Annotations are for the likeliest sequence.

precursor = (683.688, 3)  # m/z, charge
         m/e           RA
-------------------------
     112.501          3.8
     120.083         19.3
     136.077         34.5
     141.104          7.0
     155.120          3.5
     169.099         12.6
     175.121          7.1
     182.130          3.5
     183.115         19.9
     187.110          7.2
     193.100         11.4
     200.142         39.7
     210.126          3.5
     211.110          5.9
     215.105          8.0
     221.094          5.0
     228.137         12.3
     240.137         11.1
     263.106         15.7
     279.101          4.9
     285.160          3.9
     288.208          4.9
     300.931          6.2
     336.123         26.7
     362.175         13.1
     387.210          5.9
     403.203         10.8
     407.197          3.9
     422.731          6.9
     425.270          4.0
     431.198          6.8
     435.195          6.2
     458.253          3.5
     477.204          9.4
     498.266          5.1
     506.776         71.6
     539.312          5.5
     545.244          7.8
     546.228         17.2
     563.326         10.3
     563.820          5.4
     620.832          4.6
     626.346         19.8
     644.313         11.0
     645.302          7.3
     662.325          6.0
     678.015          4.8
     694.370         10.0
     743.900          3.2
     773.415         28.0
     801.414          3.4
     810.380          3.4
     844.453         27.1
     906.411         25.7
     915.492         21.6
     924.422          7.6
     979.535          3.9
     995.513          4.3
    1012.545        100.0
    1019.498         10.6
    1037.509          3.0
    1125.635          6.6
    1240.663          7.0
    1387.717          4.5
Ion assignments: 175.121 y1 +R | 288.208 y2 +I | 425.270 y3 +H | 539.312 y4 +N | 626.346 y5 +S | 773.415 y6 +F | 387.210 y6^2 | 844.453 y7 +A | 422.731 y7^2 | 915.492 y8 +A | 458.253 y8^2 | 1012.545 y9 +P | 506.776 y9^2 | 1125.635 y10 +L | 1240.663 y11 +D | 620.832 y11^2 | 694.370 y12^2 +F | 743.900 y13^2 +V | 801.414 y14^2 +D | 228.137 b2 +QV | 285.160 b3 +G | 662.325 b6 +YDV | 924.422 b8 +FD | 1037.509 b9 +L | 995.513 y9-NH3 | 498.266 y9-NH3^2 | 210.126 b2-H2O | 211.110 b2-NH3 | 431.198 b4-NH3 | 545.244 b5-H2O | 546.228 b5-NH3 | 644.313 b6-H2O | 645.302 b6-NH3 | 906.411 b8-H2O | 1019.498 b9-H2O | 200.142 a2 | 678.015 parent-NH3^3 | 141.104 int PA-CO | 169.099 int PA | 187.110 int DV-CO | 193.100 int GY-CO | 215.105 int DV | 221.094 int GY | 240.137 int PAA | 263.106 int FD | 279.101 int YD | 336.123 int GYD | 362.175 int DVF | 435.195 int VGYD | 477.204 int DVFD | 120.083 imm F | 136.077 imm Y
ID: QVGYDVFDLPAAFSNHIR 99%
Modifications: none; Elemental formula: C94H137N25O27; Calculated mass: 2048.0116 Da; Bonds covered: 16 of 17; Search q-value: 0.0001; Observed mass: 2048.042 Da; Order not shown by the fragments: Q1-V2

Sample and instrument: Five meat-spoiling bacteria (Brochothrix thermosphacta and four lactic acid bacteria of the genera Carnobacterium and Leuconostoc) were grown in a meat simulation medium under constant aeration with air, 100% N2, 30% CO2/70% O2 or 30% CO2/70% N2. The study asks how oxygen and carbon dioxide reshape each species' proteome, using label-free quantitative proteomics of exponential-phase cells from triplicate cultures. Sample conditions: material: bacterial cells; medium: meat simulation medium; time: exponential growth phase. The enzyme used for digestion was trypsin. The instrument in this experiment was Q Exactive HF-X; ions were fragmented by HCD.